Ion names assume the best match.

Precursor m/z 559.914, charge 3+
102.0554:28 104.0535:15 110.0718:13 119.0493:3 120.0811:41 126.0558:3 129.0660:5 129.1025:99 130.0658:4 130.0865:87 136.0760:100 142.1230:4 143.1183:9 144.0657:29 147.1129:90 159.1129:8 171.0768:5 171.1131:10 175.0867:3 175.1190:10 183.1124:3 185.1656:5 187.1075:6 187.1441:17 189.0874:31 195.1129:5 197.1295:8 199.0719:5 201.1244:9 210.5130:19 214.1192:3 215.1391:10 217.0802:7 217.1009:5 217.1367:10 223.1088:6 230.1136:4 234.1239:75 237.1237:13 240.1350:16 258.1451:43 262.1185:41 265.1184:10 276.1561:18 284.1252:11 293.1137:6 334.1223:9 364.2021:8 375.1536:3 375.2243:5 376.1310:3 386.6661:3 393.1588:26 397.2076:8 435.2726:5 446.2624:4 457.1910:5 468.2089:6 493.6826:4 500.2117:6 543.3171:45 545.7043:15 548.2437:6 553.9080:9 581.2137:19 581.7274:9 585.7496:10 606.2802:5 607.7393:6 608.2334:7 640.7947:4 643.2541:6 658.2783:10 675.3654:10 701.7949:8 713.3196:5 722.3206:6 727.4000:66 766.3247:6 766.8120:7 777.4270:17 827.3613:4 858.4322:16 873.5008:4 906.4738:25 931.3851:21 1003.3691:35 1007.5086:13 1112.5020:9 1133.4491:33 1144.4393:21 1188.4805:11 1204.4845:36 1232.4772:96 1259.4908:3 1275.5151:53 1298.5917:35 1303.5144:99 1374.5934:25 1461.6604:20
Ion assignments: 147.1129 y1, 276.1561 y2, 375.2243 y3, 446.2624 y4, 675.3654 y7, 500.2117 y11++, 1112.5020 y12, 606.2802 y13++, 1298.5917 y14, 1461.6604 y15, 217.0802 b2, 1003.3691 b10, 1232.4772 b13, 1303.5144 b14, 129.1025 y1-H2O, 130.0865 y1-NH3, 258.1451 y2-H2O, 130.0658 y2-NH3++, 640.7947 y14-H2O++, 722.3206 y15-H2O++, 199.0719 b2-H2O, 189.0874 a2, 1204.4845 a13, 1275.5151 a14, 553.9080 p-H2O+++, 214.1192 AAA internal, 230.1136 SAA internal, 102.0554 immonium E, 136.0760 immonium Y
Sequences that fit:
1) DTYSVIGGGDSAAAVEK with a calcium ion in place of two protons (+37.947 Da) (unlocalised) (very likely)
Species: Bacillus subtilis

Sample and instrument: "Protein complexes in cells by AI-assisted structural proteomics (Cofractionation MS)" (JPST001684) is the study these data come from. The sample material stems from Bacillus subtilis subsp. subtilis str. 168. Recorded for this sample: strain: 168. Proteins were cut into peptides with trypsin. MS instrument: Q Exactive.